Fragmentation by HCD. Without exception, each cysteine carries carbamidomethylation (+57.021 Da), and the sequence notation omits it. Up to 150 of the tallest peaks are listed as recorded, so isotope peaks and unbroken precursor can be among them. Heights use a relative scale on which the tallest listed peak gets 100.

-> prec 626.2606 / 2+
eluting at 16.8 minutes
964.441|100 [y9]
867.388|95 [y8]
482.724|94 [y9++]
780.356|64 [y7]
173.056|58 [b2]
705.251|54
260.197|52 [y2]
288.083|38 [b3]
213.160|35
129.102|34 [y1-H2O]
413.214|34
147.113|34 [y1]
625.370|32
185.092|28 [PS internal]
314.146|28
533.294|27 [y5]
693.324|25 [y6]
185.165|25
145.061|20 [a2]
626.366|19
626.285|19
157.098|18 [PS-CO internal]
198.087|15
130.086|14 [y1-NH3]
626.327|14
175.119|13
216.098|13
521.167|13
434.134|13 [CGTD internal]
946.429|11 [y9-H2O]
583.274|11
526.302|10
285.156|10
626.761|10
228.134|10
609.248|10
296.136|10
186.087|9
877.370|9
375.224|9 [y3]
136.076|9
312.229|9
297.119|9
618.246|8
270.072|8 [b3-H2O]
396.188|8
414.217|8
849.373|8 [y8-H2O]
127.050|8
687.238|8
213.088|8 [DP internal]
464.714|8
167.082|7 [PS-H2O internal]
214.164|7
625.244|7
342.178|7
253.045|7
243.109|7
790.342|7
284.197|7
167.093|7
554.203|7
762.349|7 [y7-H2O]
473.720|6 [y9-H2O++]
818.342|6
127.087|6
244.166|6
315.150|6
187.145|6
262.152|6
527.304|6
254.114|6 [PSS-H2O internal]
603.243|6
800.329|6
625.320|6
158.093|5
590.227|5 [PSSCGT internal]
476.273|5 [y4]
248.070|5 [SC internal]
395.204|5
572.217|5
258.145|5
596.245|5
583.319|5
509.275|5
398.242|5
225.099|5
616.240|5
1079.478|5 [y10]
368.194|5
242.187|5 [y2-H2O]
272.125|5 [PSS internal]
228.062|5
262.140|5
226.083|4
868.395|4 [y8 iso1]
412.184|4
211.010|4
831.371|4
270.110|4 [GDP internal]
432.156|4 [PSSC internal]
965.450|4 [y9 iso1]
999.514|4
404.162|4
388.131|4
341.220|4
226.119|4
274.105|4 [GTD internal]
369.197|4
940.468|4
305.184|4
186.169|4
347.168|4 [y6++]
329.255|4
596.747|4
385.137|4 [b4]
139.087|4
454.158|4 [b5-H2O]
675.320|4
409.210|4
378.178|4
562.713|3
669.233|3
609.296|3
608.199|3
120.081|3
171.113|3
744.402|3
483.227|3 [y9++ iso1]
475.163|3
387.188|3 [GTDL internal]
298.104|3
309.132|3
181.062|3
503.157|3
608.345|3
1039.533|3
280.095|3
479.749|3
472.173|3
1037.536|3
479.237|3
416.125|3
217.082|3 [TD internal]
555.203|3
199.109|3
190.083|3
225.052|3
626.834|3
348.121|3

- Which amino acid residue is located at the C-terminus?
  Residue: lysine (K).

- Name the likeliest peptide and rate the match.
  DGDPSSCGTDLK
Confidence in the match: almost certain, 99%
Lower-ranked matches: none close

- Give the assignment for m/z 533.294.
  That peak, m/z 533.294, is y5: the last 5 residues (GTDLK), charge 1+.

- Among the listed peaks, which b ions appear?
  b2, b3 and b4.

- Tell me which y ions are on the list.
  y1, y2, y3, y4, y5, y6, y7, y8, y9 and y10.

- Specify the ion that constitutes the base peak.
  Assignment for m/z 964.441: y9, i.e. the last 9 residues (PSSCGTDLK), charge 1+.